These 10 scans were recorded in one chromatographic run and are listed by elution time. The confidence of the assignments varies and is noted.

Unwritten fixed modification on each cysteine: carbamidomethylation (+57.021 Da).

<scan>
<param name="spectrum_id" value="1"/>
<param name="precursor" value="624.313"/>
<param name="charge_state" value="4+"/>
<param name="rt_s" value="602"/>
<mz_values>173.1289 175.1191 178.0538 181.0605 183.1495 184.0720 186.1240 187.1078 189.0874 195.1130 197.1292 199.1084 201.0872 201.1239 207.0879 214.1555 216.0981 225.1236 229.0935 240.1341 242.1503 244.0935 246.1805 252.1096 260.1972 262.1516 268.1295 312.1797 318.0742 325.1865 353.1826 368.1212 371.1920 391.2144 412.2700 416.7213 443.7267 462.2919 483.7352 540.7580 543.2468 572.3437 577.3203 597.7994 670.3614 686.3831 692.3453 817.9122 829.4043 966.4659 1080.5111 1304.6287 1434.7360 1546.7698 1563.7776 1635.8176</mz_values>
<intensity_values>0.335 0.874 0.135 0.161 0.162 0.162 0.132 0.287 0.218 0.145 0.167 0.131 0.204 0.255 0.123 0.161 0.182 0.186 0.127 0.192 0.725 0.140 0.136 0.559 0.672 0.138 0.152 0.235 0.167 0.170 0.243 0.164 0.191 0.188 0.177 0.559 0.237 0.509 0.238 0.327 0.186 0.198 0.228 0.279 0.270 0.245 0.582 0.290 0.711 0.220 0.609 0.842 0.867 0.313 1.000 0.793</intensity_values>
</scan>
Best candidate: no reliable match

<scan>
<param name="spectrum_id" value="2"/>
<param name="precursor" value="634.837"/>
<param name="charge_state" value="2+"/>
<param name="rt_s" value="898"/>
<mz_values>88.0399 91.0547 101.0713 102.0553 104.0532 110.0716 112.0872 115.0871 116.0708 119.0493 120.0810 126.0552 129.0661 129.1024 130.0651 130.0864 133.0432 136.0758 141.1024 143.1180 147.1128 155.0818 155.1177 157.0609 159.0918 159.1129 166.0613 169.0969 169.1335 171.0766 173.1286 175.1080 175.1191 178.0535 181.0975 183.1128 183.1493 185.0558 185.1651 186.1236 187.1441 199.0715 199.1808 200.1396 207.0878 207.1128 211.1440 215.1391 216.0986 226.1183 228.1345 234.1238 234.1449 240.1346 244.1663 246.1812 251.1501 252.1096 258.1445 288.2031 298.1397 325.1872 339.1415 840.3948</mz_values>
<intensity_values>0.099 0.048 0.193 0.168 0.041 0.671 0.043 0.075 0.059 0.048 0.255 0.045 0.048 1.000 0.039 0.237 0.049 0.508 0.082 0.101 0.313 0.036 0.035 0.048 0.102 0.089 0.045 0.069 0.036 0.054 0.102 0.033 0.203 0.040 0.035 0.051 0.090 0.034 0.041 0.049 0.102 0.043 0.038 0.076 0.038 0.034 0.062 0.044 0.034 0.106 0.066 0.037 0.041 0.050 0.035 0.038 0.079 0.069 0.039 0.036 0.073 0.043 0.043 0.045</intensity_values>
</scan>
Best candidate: no confident match

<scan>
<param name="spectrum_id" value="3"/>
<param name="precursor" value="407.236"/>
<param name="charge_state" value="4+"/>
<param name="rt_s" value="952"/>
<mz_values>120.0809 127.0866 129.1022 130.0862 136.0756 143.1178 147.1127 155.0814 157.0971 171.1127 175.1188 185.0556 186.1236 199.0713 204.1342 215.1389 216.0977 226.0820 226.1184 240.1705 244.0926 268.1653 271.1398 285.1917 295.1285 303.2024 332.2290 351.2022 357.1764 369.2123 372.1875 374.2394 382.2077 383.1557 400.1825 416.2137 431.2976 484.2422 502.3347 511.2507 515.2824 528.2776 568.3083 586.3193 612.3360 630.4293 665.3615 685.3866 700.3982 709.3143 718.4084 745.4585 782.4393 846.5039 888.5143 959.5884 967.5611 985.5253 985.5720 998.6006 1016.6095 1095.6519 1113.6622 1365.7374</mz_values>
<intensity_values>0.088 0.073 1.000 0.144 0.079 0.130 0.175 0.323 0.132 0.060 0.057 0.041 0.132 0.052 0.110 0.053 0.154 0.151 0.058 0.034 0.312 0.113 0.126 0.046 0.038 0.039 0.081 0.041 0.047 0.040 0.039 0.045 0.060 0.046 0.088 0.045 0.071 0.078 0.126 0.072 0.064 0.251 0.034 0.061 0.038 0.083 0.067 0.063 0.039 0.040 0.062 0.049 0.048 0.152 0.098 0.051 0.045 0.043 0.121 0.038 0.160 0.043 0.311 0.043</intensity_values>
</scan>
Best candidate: GVNEIPGLTDKAVGKK
How sure: 95%
Lower-ranked matches: none in contention
Backbone bonds with an ion: 13 of 15
From protein: 40S ribosomal protein S6 (PF3D7_1342000, Q8IDR9)
Position in protein: 117-132
Residues whose order the peaks leave open: G1-V2, G14-K15
Assignments: y(1)+ at 147.1127 | y(3)+ at 332.2290 | y(4)+ at 431.2976 | y(5)+ at 502.3347 | y(6)+ at 630.4293 | y(7)+ at 745.4585 | y(8)+ at 846.5039 | y(9)+ at 959.5884 | y(10)+ at 1016.6095 | y(11)+ at 1113.6622 | b(2)+ at 157.0971 | b(3)+ at 271.1398 | b(4)+ at 400.1825 | y(1)-NH3+ at 130.0862 | y(10)-H2O+ at 998.6006 | y(11)-H2O+ at 1095.6519 | b(4)-NH3+ at 383.1557 | a(2)+ at 129.1022 | a(4)+ at 372.1875 | internal PG-CO at 127.0866 | internal GL-CO at 143.1178 | internal PG at 155.0814 | internal GL at 171.1127 | internal GK at 186.1236 | internal LT at 215.1389 | internal NE-CO at 216.0977 | internal NE-H2O at 226.0820 | internal NE at 244.0926 | internal IPG at 268.1653 | internal VGK at 285.1917 | internal NEI at 357.1764 | internal PGLT at 369.2123 | internal TDKA at 416.2137 | internal PGLTD at 484.2422 | internal PGLTDK at 612.3360

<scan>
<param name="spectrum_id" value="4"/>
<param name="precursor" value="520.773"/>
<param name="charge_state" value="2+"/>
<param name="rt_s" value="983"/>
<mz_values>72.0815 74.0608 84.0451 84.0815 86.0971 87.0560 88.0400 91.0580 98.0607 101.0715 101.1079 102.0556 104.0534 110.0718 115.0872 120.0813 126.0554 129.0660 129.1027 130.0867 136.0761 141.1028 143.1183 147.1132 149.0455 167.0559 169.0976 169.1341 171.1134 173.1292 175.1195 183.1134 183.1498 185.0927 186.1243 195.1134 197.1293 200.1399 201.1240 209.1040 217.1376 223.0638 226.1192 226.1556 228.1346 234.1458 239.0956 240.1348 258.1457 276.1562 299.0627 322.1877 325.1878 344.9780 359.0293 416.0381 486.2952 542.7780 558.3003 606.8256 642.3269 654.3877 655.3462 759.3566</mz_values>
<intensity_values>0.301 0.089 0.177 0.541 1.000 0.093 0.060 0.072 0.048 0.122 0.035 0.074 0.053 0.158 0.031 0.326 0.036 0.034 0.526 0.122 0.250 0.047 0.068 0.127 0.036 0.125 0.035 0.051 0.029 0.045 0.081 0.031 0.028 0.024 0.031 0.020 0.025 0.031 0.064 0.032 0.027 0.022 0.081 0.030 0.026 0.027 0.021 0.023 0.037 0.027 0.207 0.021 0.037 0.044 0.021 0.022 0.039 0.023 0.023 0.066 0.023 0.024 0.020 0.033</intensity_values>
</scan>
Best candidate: no confident match

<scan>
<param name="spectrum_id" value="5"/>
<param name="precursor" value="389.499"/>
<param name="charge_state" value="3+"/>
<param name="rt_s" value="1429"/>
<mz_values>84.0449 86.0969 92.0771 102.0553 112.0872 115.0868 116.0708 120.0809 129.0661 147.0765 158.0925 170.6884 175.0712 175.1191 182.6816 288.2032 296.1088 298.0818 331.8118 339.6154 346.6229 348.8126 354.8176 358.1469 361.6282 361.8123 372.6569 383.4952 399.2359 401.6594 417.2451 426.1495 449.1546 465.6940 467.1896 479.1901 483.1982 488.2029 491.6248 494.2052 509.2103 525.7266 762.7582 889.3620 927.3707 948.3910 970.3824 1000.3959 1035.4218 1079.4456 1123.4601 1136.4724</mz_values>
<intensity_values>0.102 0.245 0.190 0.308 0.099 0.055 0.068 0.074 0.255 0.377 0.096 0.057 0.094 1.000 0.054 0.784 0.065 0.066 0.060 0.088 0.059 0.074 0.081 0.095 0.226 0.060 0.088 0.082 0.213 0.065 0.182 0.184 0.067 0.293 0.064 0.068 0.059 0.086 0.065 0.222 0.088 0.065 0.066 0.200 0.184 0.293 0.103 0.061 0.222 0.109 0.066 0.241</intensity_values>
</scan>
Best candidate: not identified

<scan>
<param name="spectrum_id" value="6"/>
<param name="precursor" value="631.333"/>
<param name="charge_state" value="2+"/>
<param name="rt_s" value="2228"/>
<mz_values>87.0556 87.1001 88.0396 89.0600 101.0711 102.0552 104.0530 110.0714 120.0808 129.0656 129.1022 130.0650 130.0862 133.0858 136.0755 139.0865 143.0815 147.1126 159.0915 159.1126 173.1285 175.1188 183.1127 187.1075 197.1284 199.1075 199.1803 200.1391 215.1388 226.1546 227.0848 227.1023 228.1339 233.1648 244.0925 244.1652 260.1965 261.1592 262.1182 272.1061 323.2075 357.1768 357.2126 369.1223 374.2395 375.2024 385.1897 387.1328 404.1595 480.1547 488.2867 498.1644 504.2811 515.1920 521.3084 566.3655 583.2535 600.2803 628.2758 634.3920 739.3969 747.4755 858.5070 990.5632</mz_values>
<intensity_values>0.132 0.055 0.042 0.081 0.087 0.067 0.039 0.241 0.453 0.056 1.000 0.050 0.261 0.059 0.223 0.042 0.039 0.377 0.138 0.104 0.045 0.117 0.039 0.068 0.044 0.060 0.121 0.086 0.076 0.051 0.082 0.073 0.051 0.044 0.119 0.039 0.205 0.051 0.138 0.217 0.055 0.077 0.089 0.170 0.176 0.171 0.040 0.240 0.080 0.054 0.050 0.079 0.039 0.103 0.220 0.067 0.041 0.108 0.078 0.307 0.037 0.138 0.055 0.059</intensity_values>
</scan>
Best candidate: KENEQMKNIK
How sure: 40%
Lower-ranked matches: none in contention
Assignments: y(1)+ at 147.1126 | y(2)+ at 260.1965 | y(3)+ at 374.2395 | y(1)-H2O+ at 129.1022 | y(1)-NH3+ at 130.0862 | y(3)-NH3+ at 357.2126 | immonium N at 87.0556 | immonium Q at 101.0711 | immonium E at 102.0552 | immonium M at 104.0530

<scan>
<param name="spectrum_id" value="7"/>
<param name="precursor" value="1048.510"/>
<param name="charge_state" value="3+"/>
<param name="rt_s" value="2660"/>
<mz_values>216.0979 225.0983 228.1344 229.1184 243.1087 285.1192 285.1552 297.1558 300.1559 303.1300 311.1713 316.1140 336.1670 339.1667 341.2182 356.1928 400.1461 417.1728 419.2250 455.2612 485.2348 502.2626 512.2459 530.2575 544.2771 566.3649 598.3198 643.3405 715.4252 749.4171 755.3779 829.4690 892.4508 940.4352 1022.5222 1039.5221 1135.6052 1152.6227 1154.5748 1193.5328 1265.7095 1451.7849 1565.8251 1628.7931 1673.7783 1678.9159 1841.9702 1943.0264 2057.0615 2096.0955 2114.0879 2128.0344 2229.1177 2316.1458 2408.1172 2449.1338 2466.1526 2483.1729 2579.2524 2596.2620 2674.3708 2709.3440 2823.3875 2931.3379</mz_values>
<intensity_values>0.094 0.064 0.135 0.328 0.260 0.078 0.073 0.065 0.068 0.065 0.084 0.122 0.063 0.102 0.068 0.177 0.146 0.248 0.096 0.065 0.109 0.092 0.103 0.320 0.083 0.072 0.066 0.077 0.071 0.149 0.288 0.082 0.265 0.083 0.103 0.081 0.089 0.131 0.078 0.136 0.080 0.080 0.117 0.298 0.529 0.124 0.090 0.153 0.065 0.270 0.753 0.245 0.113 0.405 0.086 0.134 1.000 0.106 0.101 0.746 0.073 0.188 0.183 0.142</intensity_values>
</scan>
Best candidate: not identified

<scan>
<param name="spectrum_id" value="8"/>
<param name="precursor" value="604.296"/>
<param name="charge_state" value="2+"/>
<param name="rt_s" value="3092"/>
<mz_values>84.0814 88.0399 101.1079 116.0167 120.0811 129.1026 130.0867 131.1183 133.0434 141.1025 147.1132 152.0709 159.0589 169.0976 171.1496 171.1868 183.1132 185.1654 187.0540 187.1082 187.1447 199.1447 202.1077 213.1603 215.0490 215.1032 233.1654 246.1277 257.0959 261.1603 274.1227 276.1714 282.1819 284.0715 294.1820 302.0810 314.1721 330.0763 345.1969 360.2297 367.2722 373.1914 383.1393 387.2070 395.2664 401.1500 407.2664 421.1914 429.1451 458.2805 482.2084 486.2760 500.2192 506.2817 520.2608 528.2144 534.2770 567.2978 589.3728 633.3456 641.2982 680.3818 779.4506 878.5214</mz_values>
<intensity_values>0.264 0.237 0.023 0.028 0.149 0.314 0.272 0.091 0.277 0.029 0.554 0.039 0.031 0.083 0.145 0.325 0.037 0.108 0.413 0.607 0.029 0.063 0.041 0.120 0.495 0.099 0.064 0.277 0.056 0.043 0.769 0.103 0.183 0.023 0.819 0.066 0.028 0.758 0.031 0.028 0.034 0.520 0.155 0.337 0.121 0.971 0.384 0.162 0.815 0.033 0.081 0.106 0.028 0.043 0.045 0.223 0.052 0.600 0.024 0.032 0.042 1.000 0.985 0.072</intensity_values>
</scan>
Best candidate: unidentified

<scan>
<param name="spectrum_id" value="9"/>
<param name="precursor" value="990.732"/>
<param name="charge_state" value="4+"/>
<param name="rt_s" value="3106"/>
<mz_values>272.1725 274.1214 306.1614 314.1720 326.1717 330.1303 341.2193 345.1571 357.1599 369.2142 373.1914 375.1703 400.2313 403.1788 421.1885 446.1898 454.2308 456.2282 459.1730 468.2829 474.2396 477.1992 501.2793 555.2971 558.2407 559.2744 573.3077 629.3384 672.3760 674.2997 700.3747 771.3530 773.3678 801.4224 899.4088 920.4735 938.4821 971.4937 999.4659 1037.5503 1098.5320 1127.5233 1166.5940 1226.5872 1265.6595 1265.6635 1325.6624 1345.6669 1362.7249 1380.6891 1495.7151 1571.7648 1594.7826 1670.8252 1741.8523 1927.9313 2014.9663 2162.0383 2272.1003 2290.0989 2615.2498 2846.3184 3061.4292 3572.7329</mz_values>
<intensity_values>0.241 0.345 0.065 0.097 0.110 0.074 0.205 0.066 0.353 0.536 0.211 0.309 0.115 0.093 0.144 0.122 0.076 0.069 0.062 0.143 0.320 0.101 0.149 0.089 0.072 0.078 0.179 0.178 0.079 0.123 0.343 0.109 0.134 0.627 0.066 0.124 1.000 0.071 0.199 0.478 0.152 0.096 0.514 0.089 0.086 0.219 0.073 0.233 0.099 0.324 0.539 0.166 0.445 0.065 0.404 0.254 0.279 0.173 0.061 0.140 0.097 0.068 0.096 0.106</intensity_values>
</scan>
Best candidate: none found

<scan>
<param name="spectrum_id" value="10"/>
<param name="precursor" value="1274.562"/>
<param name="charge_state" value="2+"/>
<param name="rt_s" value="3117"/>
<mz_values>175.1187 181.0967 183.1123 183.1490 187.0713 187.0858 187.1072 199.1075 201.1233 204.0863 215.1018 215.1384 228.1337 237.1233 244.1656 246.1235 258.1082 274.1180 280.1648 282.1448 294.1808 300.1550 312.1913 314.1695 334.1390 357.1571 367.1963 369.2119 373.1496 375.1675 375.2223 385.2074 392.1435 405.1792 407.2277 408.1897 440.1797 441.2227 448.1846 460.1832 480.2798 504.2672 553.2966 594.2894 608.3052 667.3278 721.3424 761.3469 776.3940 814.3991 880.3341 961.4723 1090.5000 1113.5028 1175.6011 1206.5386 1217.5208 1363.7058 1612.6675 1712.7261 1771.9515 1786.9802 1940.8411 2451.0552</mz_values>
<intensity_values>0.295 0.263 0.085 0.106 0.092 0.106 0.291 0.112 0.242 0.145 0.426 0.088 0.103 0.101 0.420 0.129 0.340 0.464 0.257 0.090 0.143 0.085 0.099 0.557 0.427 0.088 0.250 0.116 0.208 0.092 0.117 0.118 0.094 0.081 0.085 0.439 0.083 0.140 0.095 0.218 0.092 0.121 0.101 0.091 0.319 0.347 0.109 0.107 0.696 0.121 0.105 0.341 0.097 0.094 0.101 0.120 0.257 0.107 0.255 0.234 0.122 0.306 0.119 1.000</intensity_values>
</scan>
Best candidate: YTSWADIVDEYDEFFYEVEK
How sure: 90%
Lower-ranked matches: none in contention
Backbone bonds with an ion: 7 of 19
From protein: Uncharacterized protein (PF3D7_1026000, Q8IJE1)
Position in protein: 48-67
Residues whose order the peaks leave open: Y1-V8, D9-D12, V18-K20
Assignments: y(3)+ at 375.2223 | y(4)+ at 504.2672 | y(5)+ at 667.3278 | y(6)+ at 814.3991 | y(7)+ at 961.4723 | y(8)+ at 1090.5000 | y(12)+ at 1612.6675 | b(3)-H2O+ at 334.1390 | a(2)+ at 237.1233

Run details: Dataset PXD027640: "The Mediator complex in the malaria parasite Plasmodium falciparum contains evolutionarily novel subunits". The sample analysed here came from Plasmodium falciparum 3D7. Co-immunoprecipitation of HA-tagged PfMed31 from P. falciparum 3D7 parasites; bound proteins analysed by LC-MS/MS on a Q Exactive. The sample: strain: 3D7; genotype: PfMed31 HA-tagged; treatment: bait: PfMed31-HA. The digestion used trypsin. Instrument used: Q Exactive.